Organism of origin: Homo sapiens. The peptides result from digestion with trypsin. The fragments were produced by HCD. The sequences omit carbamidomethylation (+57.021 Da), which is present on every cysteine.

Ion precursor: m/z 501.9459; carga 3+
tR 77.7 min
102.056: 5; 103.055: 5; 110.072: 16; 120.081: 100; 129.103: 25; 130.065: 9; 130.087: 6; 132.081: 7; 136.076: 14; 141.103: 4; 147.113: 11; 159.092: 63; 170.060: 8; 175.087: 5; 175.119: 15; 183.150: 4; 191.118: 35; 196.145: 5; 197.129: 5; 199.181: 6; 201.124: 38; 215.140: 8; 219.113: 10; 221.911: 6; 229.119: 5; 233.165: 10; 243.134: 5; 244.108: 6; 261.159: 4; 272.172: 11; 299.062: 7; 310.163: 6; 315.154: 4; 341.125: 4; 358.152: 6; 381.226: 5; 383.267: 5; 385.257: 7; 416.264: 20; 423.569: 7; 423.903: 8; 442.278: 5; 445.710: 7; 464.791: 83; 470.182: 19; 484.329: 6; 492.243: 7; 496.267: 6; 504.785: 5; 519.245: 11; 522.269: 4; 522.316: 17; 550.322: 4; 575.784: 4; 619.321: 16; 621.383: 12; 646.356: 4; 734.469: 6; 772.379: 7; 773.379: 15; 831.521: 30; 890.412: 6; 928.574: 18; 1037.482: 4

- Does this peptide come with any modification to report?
  Modifications to report: none.

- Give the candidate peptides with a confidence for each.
  AFWGNPPIVHIPR
Est. probability: 99%
Also possible: none

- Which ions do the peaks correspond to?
  F immonium = 120.081, y8²⁺ = 464.791, W immonium = 159.092, a2 = 191.118, y7 = 831.521, y7²⁺ = 416.264, y8 = 928.574, y4 = 522.316, H immonium = 110.072, y1 = 175.119, y5 = 621.383, y2 = 272.172, b2 = 219.113, y3 = 385.257, int(WG) = 244.108, y6 = 734.469, int(WGN) = 358.152, parent-NH3³⁺ = 496.267, y10²⁺ = 550.322

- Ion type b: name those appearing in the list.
  b2.

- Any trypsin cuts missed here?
  There are none.